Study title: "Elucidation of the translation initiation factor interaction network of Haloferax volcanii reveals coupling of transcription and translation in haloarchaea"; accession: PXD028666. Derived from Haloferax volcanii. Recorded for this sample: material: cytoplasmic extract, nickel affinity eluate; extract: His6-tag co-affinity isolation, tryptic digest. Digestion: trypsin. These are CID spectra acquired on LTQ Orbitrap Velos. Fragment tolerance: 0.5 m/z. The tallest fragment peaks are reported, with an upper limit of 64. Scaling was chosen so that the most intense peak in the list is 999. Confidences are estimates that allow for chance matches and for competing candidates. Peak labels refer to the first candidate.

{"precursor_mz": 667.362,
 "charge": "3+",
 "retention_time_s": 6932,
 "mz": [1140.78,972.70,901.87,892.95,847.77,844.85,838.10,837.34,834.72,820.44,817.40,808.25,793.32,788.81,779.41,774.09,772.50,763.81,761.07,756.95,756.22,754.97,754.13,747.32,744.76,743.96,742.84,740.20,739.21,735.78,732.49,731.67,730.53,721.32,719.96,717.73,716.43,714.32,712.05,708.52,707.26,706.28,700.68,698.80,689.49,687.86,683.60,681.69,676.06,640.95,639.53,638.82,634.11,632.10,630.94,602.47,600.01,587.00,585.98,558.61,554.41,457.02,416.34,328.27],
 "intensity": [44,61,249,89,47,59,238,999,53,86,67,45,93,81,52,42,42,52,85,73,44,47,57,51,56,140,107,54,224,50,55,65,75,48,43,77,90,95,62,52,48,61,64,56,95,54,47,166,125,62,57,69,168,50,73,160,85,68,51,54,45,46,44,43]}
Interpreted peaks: 416.34 = y4 | 602.47 = y6 +AD | 730.53 = y7 +K | 972.70 = y9 +EL | 600.01 = y11^2 +LI | 681.69 = y12^2 +Y | 739.21 = y13^2 +D | 788.81 = y14^2 +V | 837.34 = y15^2 +P | 901.87 = y16^2 +E | 634.11 = y17^3 +P | 639.53 = b6 | 793.32 = b14^2
Best match: TPEPVDYLIELKADAAVR (0.99)
PTMs: none; Calculated mass: 1999.0626 Da; Bond coverage: 11 of 17; Measured neutral mass: 1999.064 Da